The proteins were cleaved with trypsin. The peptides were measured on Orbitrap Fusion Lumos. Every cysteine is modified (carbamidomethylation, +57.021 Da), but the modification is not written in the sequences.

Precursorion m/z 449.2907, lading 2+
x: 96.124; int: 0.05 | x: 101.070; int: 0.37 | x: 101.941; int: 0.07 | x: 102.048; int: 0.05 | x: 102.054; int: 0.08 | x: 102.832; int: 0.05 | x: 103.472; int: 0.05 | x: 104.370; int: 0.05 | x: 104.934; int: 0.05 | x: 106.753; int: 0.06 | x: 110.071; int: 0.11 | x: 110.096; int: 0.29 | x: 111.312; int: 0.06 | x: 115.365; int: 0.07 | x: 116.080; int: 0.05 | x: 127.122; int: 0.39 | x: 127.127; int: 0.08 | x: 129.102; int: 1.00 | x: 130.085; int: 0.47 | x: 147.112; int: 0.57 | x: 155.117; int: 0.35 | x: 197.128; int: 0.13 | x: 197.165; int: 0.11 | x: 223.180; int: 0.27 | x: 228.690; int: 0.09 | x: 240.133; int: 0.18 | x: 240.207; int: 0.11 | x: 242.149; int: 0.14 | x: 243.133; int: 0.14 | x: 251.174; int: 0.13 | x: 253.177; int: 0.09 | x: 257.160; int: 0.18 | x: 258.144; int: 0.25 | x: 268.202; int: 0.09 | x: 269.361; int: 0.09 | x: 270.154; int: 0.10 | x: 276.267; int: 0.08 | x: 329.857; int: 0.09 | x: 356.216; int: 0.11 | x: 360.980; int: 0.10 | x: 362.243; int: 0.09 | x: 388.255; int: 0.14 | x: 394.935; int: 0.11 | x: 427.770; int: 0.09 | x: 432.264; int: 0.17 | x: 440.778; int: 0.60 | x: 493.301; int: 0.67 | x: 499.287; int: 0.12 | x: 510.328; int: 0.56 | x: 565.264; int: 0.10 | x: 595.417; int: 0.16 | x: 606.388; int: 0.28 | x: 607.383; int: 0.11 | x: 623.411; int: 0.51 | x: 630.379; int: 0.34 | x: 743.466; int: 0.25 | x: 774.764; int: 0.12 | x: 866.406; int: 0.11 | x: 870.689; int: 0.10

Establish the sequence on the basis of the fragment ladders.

The precursor appears at m/z 449.2907 with charge 2+; its neutral mass is 896.567 Da.

y-ion ladder, read starting at the C-terminus, from H2O plus a proton (19.018):
y1 147.112: +128.094 = K
y3 388.255: +241.143 = a gap that could be L/I + Q
y5 630.379: +242.124 = a gap that could be E + L/I, or K + N
y6 743.466: +113.087 = L/I
Last y ion to whole peptide (MH+): 154.11 = K with the terminal +26.02

b ions, from the N-terminus, starting at a proton (1.007):
b1 155.117: +154.110 = K with the terminal +26.02
b2 268.202: +113.085 = L/I
b4 510.328: +242.126 = a gap that could be E + L/I, or K + N
b5 623.411: +113.083 = L/I
From the final b ion to the full peptide (MH+, water subtracted): 256.15 = a gap that could be K + Q

Across the two ladders, b 623.411 to the complement of y 147.112: 128.06 = Q

So far the sequence reads (+26)-KL{242.126}LQK, with masses in place of the unread parts. L = Leu or Ile.

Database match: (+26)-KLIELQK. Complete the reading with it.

242.126: IE, 242.127 by calculation
The peptide's calculated mass is 896.570 Da.

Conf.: high
Identified fragments: 101.07 [imm(Q)], 102.05 [imm(E)], 127.12 [a(1)], 129.10 [y(1)-H2O], 130.09 [y(1)-NH3], 147.11 [y(1)], 155.12 [b(1)], 240.21 [a(2)], 242.15 [internal-LQ], 243.13 [internal-IE], 251.17 [b(2)-NH3], 257.16 [y(2)-H2O], 258.14 [y(2)-NH3], 268.20 [b(2)], 356.22 [internal-LIE], 388.26 [y(3)], 440.78 [precursor-NH3^2], 493.30 [b(4)-NH3], 499.29 [y(4)-H2O], 510.33 [b(4)], 595.42 [a(5)], 606.39 [b(5)-NH3], 623.41 [b(5)], 630.38 [y(5)], 743.47 [y(6)]